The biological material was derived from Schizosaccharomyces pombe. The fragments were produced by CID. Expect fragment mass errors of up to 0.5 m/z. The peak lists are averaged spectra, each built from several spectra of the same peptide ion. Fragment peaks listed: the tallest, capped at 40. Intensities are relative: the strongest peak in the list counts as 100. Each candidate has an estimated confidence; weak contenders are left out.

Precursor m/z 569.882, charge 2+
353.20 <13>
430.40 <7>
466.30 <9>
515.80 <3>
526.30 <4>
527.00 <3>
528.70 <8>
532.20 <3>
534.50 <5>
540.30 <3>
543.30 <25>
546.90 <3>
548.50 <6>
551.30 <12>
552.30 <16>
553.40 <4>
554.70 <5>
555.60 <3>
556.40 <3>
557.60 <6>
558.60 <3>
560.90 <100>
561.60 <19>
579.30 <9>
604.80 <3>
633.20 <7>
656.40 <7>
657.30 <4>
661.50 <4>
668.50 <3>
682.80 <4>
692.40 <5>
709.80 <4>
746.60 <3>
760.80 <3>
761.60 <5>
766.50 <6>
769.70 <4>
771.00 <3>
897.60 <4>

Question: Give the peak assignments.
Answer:
430.40 y4
543.30 y5 +L
656.40 y6 +I
897.60 y8 +QL
526.30 y5-NH3
353.20 b3-NH3
466.30 b4-NH3
579.30 b5-NH3
692.40 b6-NH3
560.90 prec-H2O++
657.30 y6 M+1

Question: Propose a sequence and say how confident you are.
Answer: {"QLQLILAVIK": 0.99}